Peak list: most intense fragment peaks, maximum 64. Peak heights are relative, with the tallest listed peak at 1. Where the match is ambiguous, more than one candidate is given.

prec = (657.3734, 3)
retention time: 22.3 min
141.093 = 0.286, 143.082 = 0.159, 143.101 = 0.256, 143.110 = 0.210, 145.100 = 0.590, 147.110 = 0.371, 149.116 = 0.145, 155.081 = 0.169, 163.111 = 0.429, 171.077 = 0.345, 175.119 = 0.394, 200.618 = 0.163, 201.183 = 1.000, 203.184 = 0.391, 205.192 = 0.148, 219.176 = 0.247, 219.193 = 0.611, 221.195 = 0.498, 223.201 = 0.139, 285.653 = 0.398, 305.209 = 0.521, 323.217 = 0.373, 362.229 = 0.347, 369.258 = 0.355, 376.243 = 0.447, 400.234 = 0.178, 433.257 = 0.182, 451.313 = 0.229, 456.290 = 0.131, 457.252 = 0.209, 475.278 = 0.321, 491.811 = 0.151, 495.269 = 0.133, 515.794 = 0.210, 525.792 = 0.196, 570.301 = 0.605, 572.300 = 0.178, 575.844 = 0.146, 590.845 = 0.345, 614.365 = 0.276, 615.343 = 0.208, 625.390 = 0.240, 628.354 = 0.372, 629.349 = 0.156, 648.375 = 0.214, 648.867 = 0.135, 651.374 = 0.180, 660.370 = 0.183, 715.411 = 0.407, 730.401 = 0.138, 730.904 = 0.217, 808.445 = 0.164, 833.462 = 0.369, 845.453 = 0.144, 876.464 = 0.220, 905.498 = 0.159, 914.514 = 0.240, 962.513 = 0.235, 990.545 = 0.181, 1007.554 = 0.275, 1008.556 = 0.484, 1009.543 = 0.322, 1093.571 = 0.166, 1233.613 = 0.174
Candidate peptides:
  [iTRAQ8plex]-K[iTRAQ8plex]SSAASDTPTGIAR | 90%
Modified residues: an iTRAQ 8-plex tag on the N-terminus and an iTRAQ 8-plex tag on K1
Formula: C69[13C]14H144N24[15N]2O28
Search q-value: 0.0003
What each peak is:
ion	m/z
y1	175.119
b1^2	369.258
b3^2	456.290
b4^2	491.811
y6	614.365
b7^2	628.354
p-H2O^3	651.374
y7	715.411
y13	1233.613

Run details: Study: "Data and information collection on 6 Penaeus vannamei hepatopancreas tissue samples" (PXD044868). Sample origin: Penaeus vannamei. Sample conditions: material: hepatopancreas; treatment: white spot syndrome virus infection; time: 12 h post infection. The digestion used trypsin. Measurements were performed with Q Exactive HF as the instrument.